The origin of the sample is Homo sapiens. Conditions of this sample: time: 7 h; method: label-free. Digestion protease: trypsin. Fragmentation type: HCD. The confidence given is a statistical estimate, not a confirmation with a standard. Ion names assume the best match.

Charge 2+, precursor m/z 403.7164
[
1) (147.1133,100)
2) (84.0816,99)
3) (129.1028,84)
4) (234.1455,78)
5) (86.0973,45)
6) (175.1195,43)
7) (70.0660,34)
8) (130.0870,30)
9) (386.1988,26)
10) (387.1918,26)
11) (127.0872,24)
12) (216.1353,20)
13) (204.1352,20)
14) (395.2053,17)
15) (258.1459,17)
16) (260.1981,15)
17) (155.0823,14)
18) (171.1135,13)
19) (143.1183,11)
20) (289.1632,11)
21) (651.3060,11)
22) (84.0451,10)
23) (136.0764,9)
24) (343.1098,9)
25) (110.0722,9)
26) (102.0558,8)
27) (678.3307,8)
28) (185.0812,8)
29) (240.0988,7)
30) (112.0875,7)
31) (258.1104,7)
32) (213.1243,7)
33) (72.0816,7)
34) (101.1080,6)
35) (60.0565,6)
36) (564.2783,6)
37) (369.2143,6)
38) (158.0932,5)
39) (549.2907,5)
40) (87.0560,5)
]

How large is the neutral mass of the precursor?
It comes to 805.418 Da, via (m/z − 1.00728) × 2.

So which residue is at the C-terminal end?
Lysine, written K.

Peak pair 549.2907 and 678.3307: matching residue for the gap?
Spacing 129.0400 -> glutamate (E), residue mass 129.0426.

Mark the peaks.
147.1133 [y1+ +K]; 234.1455 [y2+ +S]; 549.2907 [y5+ +DVT]; 678.3307 [y6+ +E]; 258.1459 [b2+ +KE]; 129.1028 [y1-H2O+]; 130.0870 [y1-NH3+]; 216.1353 [y2-H2O+]; 101.1080 [a1+]; 395.2053 [parent-NH3++]; 72.0816 [imm V]; 84.0451 [imm E-H2O]; 84.0816 [imm K-NH3]; 102.0558 [imm E]

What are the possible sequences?
KEDVTSK
Confidence: 95%

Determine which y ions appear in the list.
y1, y2, y5 and y6.